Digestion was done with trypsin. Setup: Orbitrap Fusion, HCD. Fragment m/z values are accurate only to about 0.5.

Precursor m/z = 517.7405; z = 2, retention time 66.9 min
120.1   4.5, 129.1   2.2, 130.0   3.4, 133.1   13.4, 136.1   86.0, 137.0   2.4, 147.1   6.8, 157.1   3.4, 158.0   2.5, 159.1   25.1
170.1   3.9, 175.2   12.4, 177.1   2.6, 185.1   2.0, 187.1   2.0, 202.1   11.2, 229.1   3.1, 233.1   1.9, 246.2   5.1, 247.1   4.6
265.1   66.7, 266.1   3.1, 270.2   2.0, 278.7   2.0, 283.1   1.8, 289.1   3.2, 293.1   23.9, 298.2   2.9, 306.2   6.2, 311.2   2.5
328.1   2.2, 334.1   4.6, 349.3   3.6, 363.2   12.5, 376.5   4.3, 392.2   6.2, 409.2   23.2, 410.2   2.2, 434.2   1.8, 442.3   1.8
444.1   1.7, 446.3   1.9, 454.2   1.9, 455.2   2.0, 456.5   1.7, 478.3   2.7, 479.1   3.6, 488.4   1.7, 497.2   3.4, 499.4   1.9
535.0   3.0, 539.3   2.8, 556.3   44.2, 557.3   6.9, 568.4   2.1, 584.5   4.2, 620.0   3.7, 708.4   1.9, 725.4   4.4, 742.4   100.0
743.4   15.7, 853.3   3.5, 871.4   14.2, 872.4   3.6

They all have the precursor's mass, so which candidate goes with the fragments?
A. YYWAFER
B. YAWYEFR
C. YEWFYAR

YEWFYAR (C). In terms of matched b and y ions, the counts are 4 for A, 3 for B and 9 for C.

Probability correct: 99%
Peak identities:
175.2	y1
246.2	y2
409.2	y3
556.3	y4
278.7	y4++
742.4	y5
871.4	y6
293.1	b2
479.1	b3
157.1	y1-H2O
229.1	y2-NH3
392.2	y3-NH3
539.3	y4-NH3
725.4	y5-NH3
853.3	y6-H2O
265.1	a2
120.1	immonium F
159.1	immonium W
410.2	y3 isotope
557.3	y4 isotope
743.4	y5 isotope
872.4	y6 isotope